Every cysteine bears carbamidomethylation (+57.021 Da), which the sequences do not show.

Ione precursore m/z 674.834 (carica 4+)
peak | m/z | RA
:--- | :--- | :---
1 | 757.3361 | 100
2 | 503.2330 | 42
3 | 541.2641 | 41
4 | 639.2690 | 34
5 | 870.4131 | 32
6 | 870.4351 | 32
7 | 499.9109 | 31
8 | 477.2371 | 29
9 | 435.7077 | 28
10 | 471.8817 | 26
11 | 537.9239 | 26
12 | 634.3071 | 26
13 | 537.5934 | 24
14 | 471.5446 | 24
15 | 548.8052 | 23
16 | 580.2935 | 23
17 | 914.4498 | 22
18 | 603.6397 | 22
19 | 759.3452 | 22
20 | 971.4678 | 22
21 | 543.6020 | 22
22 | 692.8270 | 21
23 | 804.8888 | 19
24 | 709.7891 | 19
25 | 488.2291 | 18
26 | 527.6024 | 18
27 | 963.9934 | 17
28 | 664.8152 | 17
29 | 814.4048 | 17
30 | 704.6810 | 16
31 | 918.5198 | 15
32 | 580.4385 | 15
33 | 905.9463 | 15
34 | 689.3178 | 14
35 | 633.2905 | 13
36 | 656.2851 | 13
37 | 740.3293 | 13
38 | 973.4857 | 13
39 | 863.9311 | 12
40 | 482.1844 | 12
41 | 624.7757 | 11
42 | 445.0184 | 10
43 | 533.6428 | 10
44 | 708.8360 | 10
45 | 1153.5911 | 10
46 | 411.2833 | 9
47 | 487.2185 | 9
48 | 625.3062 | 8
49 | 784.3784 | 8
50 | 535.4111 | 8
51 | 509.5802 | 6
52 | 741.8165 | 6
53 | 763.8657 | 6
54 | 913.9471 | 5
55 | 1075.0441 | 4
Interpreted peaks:
mz,ion
541.2641,y5
656.2851,y6
757.3361,y7
870.4131,y8
435.7077,y8^2
971.4678,y9
503.2330,b4
633.2905,b10^2
471.5446,b11^3
913.9471,b15^2
639.2690,y6-17
477.2371,y9-18^2
1153.5911,y11-18
624.7757,b10-17^2
804.8888,b13-18^2
471.8817,b11^3+i
Peptide: MKQDIHPDYHFITVTLTDGSSYK (0.90)
PTMs: none | Elemental formula: C121H182N30O38S | Calculated mass: 2695.2952 Da | Share of listed intensity explained: 42% | Bonds covered: 8 of 22 | Residues the ladder does not order: M1-D4, I5-H10, I12-V14, G19-K23

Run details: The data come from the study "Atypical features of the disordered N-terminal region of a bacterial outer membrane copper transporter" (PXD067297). The sample was sourced from Caulobacter vibrioides NA1000. Sample details: strain: NA1000; medium: PYE. Enzyme used for proteolysis: trypsin. Spectra from timsTOF Pro.